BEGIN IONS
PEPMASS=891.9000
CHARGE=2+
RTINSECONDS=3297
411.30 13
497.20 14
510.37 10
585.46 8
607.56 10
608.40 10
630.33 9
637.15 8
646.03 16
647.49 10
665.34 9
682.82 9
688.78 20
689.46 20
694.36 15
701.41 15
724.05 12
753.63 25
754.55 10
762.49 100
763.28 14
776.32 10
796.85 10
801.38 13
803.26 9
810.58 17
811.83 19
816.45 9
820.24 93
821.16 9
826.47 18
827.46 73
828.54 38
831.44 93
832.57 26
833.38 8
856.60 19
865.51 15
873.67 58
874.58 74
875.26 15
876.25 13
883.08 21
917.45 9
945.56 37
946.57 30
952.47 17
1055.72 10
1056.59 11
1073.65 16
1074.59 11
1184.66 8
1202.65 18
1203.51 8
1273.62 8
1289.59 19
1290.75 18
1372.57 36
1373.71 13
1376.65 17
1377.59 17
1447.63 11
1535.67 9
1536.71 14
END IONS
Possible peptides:
1. GSDFSSEQNPSHVYTK (99%)
Chemical formula: C76H111N21O29 | Theoretical neutral mass: 1781.7857 Da | Mass error: -0.1 ppm | Explained intensity: 46% | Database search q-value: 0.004 | Residues the ladder does not order: G1-D3, P10-S11, T15-K16
Peaks accounted for: 411.30 is y3; 510.37 is y4; 630.33 is y5-NH3; 647.49 is y5; 762.49 is y13++; 820.24 is y14++ or b8-H2O; 831.44 is y7; 832.57 is y7 13C; 883.08 is prec-H2O++; 945.56 is y8; 952.47 is b9; 1073.65 is y9; 1074.59 is y9 13C; 1202.65 is y10; 1203.51 is y10 13C; 1273.62 is b12; 1289.59 is y11; 1290.75 is y11 13C; 1372.57 is b13; 1373.71 is b13 13C; 1376.65 is y12; 1377.59 is y12 13C; 1535.67 is b14

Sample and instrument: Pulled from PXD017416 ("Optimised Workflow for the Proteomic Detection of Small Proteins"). The sample: organism: Bacillus subtilis; strain: 168 trp+; material: cells; extract: Arg-C digest; method: LTQ Orbitrap Elite, CID. Frag. method: CID. Expect fragment mass errors of up to 0.5 m/z.